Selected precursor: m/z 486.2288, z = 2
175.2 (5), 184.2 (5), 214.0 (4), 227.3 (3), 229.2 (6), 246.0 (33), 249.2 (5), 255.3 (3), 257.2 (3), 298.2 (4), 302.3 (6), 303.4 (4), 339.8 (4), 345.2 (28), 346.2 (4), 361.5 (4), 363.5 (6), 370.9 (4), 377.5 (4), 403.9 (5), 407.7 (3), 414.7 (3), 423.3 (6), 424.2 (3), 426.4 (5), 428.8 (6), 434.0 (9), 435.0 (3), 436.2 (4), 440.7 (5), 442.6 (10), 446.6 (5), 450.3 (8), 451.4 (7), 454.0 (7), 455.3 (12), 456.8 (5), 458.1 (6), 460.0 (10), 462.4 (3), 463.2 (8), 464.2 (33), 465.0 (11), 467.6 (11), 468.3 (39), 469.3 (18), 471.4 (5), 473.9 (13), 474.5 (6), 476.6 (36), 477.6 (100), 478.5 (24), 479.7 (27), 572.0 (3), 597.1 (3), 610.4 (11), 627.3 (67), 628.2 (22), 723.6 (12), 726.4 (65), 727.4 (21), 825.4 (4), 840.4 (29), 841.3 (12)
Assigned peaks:
- 229.2: b2-NH3
- 246.0: b2
- 345.2: b3 or y3-H2O
- 464.2: y4
- 477.6: precursor-H2O 2+
- 627.3: y5
- 628.2: y5 13C
- 726.4: y6
- 727.4: y6 13C
- 825.4: b7
- 840.4: y7
- 841.3: y7 13C
Suggested sequence: MNVYTTDK
Reliability: 0.99
Alternative assignments: none in contention
Mods: none
Calculated monoisotopic mass: 970.4430 Da
Mass error: +0.1 ppm
Share of listed intensity explained: 50%
Precursor neutral mass: 970.443 Da
Order not fixed by the main ion series: T5-D7

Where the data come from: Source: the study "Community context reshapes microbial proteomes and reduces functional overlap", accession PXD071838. Digestion enzyme: trypsin. Fragmentation = CID. Fragment tolerance: 0.5 m/z.